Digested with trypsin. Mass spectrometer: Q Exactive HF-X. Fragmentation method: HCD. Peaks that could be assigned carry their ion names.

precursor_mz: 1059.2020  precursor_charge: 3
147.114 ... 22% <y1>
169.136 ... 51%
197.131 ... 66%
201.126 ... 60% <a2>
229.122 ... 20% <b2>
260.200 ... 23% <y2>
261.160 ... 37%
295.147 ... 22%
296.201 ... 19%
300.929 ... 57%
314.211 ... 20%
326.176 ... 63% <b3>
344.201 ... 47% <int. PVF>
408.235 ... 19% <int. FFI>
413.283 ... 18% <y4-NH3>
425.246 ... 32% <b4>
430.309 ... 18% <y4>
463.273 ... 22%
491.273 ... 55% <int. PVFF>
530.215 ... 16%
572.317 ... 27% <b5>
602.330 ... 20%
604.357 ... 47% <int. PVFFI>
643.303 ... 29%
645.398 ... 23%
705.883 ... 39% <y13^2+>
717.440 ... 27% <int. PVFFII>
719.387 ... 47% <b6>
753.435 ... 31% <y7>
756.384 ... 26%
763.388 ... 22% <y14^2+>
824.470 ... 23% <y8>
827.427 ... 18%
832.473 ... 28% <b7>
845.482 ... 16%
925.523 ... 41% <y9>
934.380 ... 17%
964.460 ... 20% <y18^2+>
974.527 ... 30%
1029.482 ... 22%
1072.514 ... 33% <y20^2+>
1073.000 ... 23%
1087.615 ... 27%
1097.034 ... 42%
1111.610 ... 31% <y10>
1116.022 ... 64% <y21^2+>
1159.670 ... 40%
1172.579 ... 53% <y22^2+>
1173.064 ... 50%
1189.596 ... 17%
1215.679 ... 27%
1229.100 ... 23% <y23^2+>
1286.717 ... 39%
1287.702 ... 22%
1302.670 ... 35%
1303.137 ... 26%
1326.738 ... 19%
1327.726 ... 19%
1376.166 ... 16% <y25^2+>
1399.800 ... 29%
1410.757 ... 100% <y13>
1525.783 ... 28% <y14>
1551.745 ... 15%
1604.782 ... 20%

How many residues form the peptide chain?
29 amino acid residues.

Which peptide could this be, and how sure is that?
#1 DLPVFFIISSESDEADPTTWTAGHEGLIK	99%
Another precursor seems to contribute: LSIVVTNSILEDMVNQVGGK (2+), giving y3 261.160, b3 314.211, y6 602.330, y11 1189.596